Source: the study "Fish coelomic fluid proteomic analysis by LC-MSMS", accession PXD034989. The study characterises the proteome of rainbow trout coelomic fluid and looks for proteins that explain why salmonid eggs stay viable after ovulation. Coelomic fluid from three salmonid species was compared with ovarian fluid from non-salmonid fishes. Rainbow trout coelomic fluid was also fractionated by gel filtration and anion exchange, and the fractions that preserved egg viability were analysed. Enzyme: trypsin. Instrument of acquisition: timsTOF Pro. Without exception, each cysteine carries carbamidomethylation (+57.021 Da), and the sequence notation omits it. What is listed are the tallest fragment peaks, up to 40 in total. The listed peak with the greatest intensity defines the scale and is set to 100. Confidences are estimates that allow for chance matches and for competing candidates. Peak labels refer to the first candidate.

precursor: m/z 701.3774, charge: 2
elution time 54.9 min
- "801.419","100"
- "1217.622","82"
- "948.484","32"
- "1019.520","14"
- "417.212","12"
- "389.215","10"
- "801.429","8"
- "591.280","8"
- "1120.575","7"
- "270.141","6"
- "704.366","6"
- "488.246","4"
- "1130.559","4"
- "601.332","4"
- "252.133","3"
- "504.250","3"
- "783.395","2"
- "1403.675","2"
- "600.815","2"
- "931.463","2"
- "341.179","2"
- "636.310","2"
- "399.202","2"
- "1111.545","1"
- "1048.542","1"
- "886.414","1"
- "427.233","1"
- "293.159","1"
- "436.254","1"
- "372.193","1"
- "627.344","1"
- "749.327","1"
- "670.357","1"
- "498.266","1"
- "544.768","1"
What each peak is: 801.419 -> y7, 1217.622 -> y11, 948.484 -> y8, 1019.520 -> y9, 417.212 -> int PTAF, 591.280 -> y5, 1120.575 -> y10, 270.141 -> int PTA, 704.366 -> y6, 601.332 -> b6, 252.133 -> int PTA-H2O, 504.250 -> y4, 931.463 -> y8-NH3, 436.254 -> b5-H2O, 627.344 -> int PTAFPL
Ranked matches: {"AIPTAFPLSSQNR": "99%"}
Calculated monoisotopic mass: 1400.7412 Da; Error: -0.7 ppm; Matched intensity: 85%; Residues the ladder does not order: A1-I2, S10-R13